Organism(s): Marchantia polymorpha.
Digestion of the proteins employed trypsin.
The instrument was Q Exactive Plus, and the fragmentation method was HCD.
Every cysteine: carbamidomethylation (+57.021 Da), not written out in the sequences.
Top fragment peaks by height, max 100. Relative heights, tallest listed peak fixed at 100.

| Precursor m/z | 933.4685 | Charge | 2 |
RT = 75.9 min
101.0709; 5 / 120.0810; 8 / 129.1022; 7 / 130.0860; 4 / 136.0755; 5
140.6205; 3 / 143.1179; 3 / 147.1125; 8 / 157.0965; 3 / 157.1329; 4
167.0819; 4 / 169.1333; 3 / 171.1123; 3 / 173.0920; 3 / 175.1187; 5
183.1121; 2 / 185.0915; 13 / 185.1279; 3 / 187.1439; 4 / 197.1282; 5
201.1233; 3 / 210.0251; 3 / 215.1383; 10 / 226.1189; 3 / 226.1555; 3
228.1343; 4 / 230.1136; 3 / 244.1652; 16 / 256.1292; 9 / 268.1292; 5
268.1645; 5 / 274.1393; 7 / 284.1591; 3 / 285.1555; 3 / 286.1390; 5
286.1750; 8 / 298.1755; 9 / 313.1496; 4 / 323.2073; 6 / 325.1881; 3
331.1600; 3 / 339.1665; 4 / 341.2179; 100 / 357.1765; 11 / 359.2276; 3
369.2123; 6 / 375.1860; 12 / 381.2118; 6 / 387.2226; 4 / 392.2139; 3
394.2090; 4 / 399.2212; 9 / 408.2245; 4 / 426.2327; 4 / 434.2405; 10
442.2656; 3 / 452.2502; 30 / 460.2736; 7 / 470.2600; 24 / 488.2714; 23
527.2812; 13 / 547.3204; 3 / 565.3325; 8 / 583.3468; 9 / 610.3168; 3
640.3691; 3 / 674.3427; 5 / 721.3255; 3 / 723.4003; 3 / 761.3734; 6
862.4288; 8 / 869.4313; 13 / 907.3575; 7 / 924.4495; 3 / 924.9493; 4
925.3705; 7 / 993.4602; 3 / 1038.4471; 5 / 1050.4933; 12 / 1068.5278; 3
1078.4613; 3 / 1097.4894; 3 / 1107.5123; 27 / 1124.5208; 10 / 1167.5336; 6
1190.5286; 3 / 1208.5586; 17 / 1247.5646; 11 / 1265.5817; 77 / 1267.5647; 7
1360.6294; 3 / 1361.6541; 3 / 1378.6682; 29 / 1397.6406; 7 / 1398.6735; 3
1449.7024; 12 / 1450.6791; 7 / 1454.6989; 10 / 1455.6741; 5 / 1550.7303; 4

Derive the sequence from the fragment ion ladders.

The precursor is at m/z 933.4685, its charge is 2+, and its neutral mass is 1864.922 Da.

y series read C-terminus first; origin at water plus a proton (19.018):
y1 147.1125: +128.0947 = K
y2 244.1652: +97.0527 = P
y3 341.2179: +97.0527 = P
y4 470.2600: +129.0421 = E
y5 527.2812: +57.0212 = G
y(n) 862.4288: +335.1476 = an unread stretch
y(n) 993.4602: +131.0314 = M
y(n) 1050.4933: +57.0331 = G
y(n) 1107.5123: +57.0190 = G
y(n) 1208.5586: +101.0463 = T
y(n) 1265.5817: +57.0231 = G
y(n) 1378.6682: +113.0865 = L/I
y(n) 1449.7024: +71.0342 = A
MH+ - last y ion: 416.23 = an unread stretch

Reading from the N-terminal end, the b series starts at a proton (1.007):
b2 215.1383: +214.1310 = a gap that could be L/I + T
b(n) 488.2714: +273.1331 = a gap that could be C(+57.02) + L/I

Joining the ladders at b 215.1383 and y 1449.7024: 202.10 = a gap that could be A + M, or T + T

The steps fix {214.1310}{202.10}ALGTGGM{335.1476}GEPPK, where a mass stands for residues that they leave open. Any L could be I.

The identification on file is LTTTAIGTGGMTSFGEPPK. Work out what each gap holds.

- LT: calculated 214.132, observed 214.1310
- TT: calculated 202.095, observed 202.10
- TSF: calculated 335.148, observed 335.1476
The whole peptide comes to 1864.924 Da, against 1864.922 measured.

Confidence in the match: 0.99
Peak identities: 147.1125 -> y1; 244.1652 -> y2; 341.2179 -> y3; 470.2600 -> y4; 527.2812 -> y5; 862.4288 -> y8; 993.4602 -> y9; 1050.4933 -> y10; 1107.5123 -> y11; 1208.5586 -> y12; 1265.5817 -> y13; 1378.6682 -> y14; 1449.7024 -> y15; 215.1383 -> b2; 488.2714 -> b5; 129.1022 -> y1-H2O; 130.0860 -> y1-NH3; 226.1555 -> y2-H2O; 323.2073 -> y3-H2O; 452.2502 -> y4-H2O; 1247.5646 -> y13-H2O; 197.1282 -> b2-H2O; 298.1755 -> b3-H2O; 399.2212 -> b4-H2O; 583.3468 -> b6-H2O; 640.3691 -> b7-H2O; 187.1439 -> a2; 460.2736 -> a5; 924.9493 -> precursor-NH3²⁺; 143.1179 -> internal IG-CO; 157.1329 -> internal AI-CO; 171.1123 -> internal IG; 173.0920 -> internal TA; 185.1279 -> internal AI; 256.1292 -> internal TTA-H2O; 268.1645 -> internal TAI-H2O; 274.1393 -> internal TTA; 286.1750 -> internal TAI; 375.1860 -> internal TTTA; 387.2226 -> internal TTAI; 120.0810 -> immonium F